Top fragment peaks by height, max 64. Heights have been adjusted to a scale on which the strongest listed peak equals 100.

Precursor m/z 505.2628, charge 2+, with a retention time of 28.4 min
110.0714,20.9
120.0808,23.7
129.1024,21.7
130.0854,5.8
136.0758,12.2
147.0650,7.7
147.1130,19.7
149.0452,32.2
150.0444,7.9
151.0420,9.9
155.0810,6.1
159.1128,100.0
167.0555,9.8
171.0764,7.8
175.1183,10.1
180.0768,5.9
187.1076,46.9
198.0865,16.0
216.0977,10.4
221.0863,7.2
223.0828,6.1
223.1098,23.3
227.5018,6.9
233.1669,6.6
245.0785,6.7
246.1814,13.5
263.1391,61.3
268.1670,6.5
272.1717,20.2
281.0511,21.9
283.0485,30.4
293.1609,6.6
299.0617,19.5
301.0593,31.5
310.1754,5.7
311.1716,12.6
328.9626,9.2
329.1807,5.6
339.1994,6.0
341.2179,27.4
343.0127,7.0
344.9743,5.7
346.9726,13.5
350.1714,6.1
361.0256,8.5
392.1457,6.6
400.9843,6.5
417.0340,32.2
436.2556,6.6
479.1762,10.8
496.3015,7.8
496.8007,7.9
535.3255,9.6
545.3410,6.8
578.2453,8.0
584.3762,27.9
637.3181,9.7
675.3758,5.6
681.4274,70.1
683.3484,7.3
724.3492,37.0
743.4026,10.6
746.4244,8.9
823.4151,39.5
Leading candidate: SVVSFDEVK (prob. 99%)
Calculated mass: 1008.5128 Da
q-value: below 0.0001
Source protein: Scaffold attachment factor B (SAFB, A0AAF6DM79)
Protein's organism: Bos taurus
Measured neutral mass: 1008.511 Da
Marked peaks:
110.0714,20.9 "?"
120.0808,23.7 "F immonium"
129.1024,21.7 "y1-18"
130.0854,5.8 "y1-17"
136.0758,12.2 "?"
147.0650,7.7 "?"
147.1130,19.7 "y1"
149.0452,32.2 "?"
150.0444,7.9 "?"
151.0420,9.9 "?"
155.0810,6.1 "?"
159.1128,100.0 "a2"
167.0555,9.8 "?"
171.0764,7.8 "?"
175.1183,10.1 "?"
180.0768,5.9 "?"
187.1076,46.9 "b2"
198.0865,16.0 "?"
216.0977,10.4 "?"
221.0863,7.2 "?"
223.0828,6.1 "?"
223.1098,23.3 "?"
227.5018,6.9 "?"
233.1669,6.6 "?"
245.0785,6.7 "?"
246.1814,13.5 "y2"
263.1391,61.3 "?"
268.1670,6.5 "b3-18"
272.1717,20.2 "?"
281.0511,21.9 "?"
283.0485,30.4 "?"
293.1609,6.6 "?"
299.0617,19.5 "?"
301.0593,31.5 "?"
310.1754,5.7 "?"
311.1716,12.6 "?"
328.9626,9.2 "?"
329.1807,5.6 "?"
339.1994,6.0 "?"
341.2179,27.4 "?"
343.0127,7.0 "?"
344.9743,5.7 "?"
346.9726,13.5 "?"
350.1714,6.1 "?"
361.0256,8.5 "?"
392.1457,6.6 "int FDE"
400.9843,6.5 "?"
417.0340,32.2 "?"
436.2556,6.6 "?"
479.1762,10.8 "int SFDE"
496.3015,7.8 "?"
496.8007,7.9 "?"
535.3255,9.6 "?"
545.3410,6.8 "?"
578.2453,8.0 "?"
584.3762,27.9 "?"
637.3181,9.7 "y5"
675.3758,5.6 "?"
681.4274,70.1 "?"
683.3484,7.3 "?"
724.3492,37.0 "y6"
743.4026,10.6 "?"
746.4244,8.9 "?"
823.4151,39.5 "y7"

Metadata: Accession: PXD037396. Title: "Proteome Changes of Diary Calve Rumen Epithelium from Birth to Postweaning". Sample source (organism): Bos taurus. Sample details: strain: Holstein; material: rumen epithelium. Enzymatic digestion was performed using trypsin. Mass spectrometer: Q Exactive HF. Fragmentation method: HCD.